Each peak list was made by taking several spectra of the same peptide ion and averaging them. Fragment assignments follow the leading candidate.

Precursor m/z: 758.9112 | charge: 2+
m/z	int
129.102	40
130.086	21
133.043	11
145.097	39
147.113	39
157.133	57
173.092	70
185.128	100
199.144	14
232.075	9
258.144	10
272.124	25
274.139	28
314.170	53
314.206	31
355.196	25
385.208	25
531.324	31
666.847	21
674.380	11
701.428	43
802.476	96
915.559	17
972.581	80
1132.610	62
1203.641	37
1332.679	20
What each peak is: 129.102 y(1)-H2O, 130.086 y(1)-NH3, 133.043 Imm-C(cam), 147.113 y(1), 157.133 a(2), 185.128 b(2), 232.075 internal-AC(cam), 258.144 y(2)-H2O, 272.124 internal-AEA, 314.170 b(3), 385.208 b(4), 531.324 y(4), 666.847 y(12)(2+), 701.428 y(6), 802.476 y(7), 915.559 y(8), 972.581 y(9), 1132.610 y(10), 1203.641 y(11), 1332.679 y(12)
Proposed sequence: IAEAC(cam)GITGIRVEK (0.99)
Chemical formula: C64H113N19O21S; Monoisotopic mass: 1515.8079 Da; Backbone bonds with an ion: 9 of 13; Protein match: Pyruvate dehydrogenase [ubiquinone] (poxB, P07003); Location: 490-503

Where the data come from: Taxonomy: Escherichia coli. Acquired with HCD fragmentation.